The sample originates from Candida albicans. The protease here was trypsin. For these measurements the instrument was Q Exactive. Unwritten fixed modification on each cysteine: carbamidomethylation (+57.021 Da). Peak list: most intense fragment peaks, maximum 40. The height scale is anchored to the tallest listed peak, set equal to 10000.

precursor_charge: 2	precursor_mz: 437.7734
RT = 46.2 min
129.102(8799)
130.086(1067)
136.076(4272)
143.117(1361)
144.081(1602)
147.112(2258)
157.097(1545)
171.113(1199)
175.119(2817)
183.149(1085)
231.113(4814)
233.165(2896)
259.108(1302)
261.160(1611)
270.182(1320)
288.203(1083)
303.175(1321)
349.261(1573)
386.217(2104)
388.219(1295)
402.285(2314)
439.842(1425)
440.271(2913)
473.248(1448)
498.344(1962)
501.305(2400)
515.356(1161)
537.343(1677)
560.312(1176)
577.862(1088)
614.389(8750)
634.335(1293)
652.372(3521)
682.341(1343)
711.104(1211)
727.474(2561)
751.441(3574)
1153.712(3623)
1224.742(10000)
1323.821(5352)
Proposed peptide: FLILSGPK
Estimated confidence: 0.98
Next best: none found
Modifications: none
Formula: C43H71N9O10
Calculated monoisotopic mass: 873.5324 Da
Error: -0.2 ppm
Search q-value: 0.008
Source protein: Phosphoribosylformylglycinamidine synthase (ADE6, Q59MZ5)
Fragment matches: y1-H2O (129.102); y6 (614.389); a2 (233.165); y7 (727.474); y5 (501.305); y1 (147.112); b2 (261.160); y4 (388.219); y1-NH3 (130.086)